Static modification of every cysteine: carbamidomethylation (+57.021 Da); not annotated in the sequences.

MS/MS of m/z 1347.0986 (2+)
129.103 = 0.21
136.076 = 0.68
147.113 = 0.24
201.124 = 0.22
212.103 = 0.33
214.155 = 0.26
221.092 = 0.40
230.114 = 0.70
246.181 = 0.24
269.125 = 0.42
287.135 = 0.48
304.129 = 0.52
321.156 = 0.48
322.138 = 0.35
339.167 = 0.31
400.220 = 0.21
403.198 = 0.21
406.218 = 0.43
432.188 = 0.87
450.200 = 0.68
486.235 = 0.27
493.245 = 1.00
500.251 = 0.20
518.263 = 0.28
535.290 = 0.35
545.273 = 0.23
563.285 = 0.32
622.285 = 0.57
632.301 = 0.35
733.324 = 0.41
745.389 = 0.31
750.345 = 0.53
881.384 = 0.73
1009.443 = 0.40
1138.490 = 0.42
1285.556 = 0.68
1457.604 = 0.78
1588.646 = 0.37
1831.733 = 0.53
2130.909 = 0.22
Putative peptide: YGTQISLVENMGDFEQMQESCVK
Probability: 99%
Calculated mass: 2692.1819 Da; Matched intensity: 86%; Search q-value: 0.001; Residues the ladder does not order: Y1-G2, S6-V8, E9-N10, G12-D13, S20-C21
Peak assignments:
  493.25 y4
  432.19 b4-H2O
  1457.60 y12
  881.38 y7
  230.11 internal TQ
  1285.56 y10
  450.20 b4
  136.08 Imm-Y
  622.29 y5
  1831.73 y15
  750.35 y6
  304.13 b3-H2O
  287.14 internal GTQ
  269.13 internal GTQ-H2O
  1138.49 y9
  733.32 y6-NH3
  1009.44 y8
  221.09 b2
  1588.65 y13
  535.29 a5
  322.14 b3
  632.30 b6-H2O
  212.10 internal TQ-H2O
  563.29 b5
  745.39 b7-H2O
  147.11 y1
  246.18 y2
  545.27 b5-H2O
  201.12 internal IS
  2130.91 y18
  129.10 y1-H2O
  400.22 internal GTQI

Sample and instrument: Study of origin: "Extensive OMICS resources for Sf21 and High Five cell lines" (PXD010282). Species listed for the study: Spodoptera frugiperda and Trichoplusia ni. Experimental condition: strain: Sf21; material: cells; extract: tryptic peptides, high pH reversed-phase prefractionated; method: MaxQuant Andromeda peak list, HCD FTMS. Proteins were digested with trypsin. Charge deconvolution was applied to those fragments whose charge was readable.